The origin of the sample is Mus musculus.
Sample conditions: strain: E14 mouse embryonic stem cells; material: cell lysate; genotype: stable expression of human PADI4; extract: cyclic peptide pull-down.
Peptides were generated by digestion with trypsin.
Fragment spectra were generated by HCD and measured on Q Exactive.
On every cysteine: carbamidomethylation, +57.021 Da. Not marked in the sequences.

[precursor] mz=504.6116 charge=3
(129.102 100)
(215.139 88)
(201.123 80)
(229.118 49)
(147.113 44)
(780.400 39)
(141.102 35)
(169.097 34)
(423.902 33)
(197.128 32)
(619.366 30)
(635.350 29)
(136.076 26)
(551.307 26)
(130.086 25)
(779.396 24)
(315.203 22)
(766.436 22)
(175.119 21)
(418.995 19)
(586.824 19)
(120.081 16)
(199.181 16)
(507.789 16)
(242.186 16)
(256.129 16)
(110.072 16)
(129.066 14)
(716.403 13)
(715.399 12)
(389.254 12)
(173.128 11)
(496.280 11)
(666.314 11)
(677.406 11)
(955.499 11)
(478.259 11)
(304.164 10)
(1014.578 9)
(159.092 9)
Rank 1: EIPASPTRFPTPAK - 90%
Calculated monoisotopic mass: 1510.8144 Da | Matched intensity: 52% | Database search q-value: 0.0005 | Protein: Maternal embryonic leucine zipper kinase (Melk, Q61846) | Position in protein: 448-461 | Order not shown by the fragments: E1-I2, P6-T11, P12-A13
Annotated peaks: {"y1-H2O": 129.102, "a2": 215.139, "y2-NH3": 201.123, "y1": 147.113, "y12+++": 423.902, "y12++": 635.350, "y10++": 551.307, "y1-NH3": 130.086, "y3": 315.203, "y11++": 586.824, "Imm-F": 120.081, "y9++": 507.789, "internal-PAS": 256.129, "y5-NH3": 496.280, "y9": 1014.578}